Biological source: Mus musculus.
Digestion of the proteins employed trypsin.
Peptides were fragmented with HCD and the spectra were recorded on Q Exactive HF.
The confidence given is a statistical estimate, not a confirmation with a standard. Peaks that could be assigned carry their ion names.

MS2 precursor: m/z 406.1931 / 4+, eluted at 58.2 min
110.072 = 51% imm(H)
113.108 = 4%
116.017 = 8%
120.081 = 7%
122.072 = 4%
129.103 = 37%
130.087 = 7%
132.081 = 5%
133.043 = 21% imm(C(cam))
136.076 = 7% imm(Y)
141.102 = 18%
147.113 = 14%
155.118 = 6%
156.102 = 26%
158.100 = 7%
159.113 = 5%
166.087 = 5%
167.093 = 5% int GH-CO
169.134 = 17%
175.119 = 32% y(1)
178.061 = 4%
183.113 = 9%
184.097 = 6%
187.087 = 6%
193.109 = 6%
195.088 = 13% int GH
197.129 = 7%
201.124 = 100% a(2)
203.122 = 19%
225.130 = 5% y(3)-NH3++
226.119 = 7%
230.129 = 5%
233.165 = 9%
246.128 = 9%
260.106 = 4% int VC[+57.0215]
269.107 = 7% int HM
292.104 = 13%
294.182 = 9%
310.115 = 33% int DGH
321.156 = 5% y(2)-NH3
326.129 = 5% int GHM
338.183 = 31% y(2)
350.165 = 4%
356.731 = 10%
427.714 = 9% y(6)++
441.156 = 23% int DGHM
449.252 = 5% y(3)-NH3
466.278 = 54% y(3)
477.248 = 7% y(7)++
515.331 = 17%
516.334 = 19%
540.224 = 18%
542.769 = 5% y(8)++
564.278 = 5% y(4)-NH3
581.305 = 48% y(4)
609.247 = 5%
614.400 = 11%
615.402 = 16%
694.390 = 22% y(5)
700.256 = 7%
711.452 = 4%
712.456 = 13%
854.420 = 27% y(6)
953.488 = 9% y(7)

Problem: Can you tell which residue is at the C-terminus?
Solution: Arginine, i.e. R.

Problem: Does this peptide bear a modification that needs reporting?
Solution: Yep: carbamidomethylation on C8.

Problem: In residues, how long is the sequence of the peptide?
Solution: 13 amino acid residues.

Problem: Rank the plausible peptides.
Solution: DIDGHMVC[+57.0215]LDKYR
P(correct): 99%

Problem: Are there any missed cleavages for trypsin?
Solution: 1, located after K11.

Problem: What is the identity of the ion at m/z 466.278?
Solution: Peak m/z 466.278 -> y(3): the last 3 residues (KYR), charge 1+.

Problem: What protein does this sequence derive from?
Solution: Phospholipid hydroperoxide glutathione peroxidase GPX4 (Gpx4, O70325), residues 48 to 60.

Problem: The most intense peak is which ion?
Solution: Identity of m/z 201.124: a(2) - the first 2 residues (DI), charge 1+, minus CO.